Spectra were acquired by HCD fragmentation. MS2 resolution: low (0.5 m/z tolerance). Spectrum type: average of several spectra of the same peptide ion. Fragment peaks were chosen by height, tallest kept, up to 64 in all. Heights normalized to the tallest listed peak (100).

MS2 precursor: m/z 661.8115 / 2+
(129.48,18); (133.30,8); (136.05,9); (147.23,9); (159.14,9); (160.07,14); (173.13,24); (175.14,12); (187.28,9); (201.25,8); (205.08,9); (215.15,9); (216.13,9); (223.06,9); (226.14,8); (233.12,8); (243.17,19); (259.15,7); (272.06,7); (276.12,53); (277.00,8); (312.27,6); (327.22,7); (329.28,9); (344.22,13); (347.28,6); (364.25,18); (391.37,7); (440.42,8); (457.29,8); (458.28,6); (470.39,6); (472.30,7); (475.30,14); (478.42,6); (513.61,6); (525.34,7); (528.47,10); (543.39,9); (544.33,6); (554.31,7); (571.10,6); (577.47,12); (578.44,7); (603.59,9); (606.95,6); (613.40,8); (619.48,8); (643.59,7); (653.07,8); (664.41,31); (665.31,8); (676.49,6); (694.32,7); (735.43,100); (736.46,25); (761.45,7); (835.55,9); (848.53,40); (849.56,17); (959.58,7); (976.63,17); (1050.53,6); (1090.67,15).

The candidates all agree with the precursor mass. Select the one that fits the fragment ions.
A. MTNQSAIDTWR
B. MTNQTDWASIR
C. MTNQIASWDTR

C, sequence MTNQIASWDTR. Matched b and y ions stand at 9 for A, 7 for B and 12 for C.

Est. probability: 99%
Fragment annotation: 159.14 = W immonium, 175.14 = y1, 205.08 = a2, 215.15 = b2-H2O, 216.13 = b2-NH3, 233.12 = b2, 259.15 = y2-NH3, 276.12 = y2, 329.28 = b3-H2O, 347.28 = b3, 391.37 = y3, 457.29 = b4-H2O, 475.30 = b4, 577.47 = y4, 653.07 = precursor-H2O(2+), 664.41 = y5, 665.31 = y5+i, 735.43 = y6, 736.46 = y6+i, 848.53 = y7, 849.56 = y7+i, 959.58 = y8-NH3, 976.63 = y8, 1090.67 = y9